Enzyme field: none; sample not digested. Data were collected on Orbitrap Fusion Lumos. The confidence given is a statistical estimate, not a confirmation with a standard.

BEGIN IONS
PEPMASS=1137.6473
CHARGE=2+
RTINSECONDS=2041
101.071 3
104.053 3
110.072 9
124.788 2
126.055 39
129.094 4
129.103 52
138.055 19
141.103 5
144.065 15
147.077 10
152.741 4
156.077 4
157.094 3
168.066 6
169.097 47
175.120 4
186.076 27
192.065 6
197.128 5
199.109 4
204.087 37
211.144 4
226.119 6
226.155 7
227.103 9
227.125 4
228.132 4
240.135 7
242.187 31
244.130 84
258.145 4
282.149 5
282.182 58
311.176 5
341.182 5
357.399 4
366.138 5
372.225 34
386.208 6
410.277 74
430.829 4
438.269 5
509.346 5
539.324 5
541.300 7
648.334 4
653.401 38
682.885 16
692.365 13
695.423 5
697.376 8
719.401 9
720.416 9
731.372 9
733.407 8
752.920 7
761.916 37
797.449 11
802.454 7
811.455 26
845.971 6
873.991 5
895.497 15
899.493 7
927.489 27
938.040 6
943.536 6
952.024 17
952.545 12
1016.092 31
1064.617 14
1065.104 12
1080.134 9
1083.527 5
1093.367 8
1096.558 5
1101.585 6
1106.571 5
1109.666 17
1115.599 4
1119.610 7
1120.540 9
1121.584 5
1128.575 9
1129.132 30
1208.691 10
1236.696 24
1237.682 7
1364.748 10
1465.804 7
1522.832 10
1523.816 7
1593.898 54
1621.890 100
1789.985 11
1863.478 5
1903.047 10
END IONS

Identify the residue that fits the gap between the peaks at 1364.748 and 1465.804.
Here the gap is 101.056, a match for threonine (T) with its residue mass of 101.048.

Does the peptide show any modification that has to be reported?
None.

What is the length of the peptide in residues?
21 amino acid residues.

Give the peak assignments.
147.077 [y1] | 372.225 [y3] | 653.401 [y6] | 1080.134 [y20++] | 244.130 [b2] | 731.372 [b6] | 927.489 [b8] | 1236.696 [b11] | 1364.748 [b12] | 682.885 [b12++] | 1465.804 [b13] | 733.407 [b13++] | 1522.832 [b14] | 761.916 [b14++] | 1621.890 [b15] | 811.455 [b15++] | 1789.985 [b17] | 895.497 [b17++] | 1903.047 [b18] | 952.024 [b18++] | 1016.092 [b19++] | 1064.617 [b20++] | 539.324 [y5-NH3] | 226.119 [b2-H2O] | 227.103 [b2-NH3] | 1119.610 [b10-H2O] | 752.920 [b14-H2O++] | 802.454 [b15-H2O++] | 943.536 [b18-NH3++] | 899.493 [a8] | 1593.898 [a15] | 1129.132 [precursor-NH3++] | 141.103 [int PA-CO] | 169.097 [int PA] | 197.128 [int PV] | 211.144 [int PI] | 226.155 [int KP] | 240.135 [int TGV-H2O] | 242.187 [int LK] | 258.145 [int TGV] | 282.182 [int PAL] | 410.277 [int PALK] | 438.269 [int PIVQ] | 101.071 [Imm-Q]

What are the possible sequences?
DKTTERPVPIVQTGVPALKPQ
Match confidence: 99%

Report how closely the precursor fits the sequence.
The calculated value is m/z 1137.6444, and the resulting error is +2.5 ppm.

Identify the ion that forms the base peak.
What appears at m/z 1621.890 is b15, namely the first 15 residues (DKTTERPVPIVQTGV), charge 1+.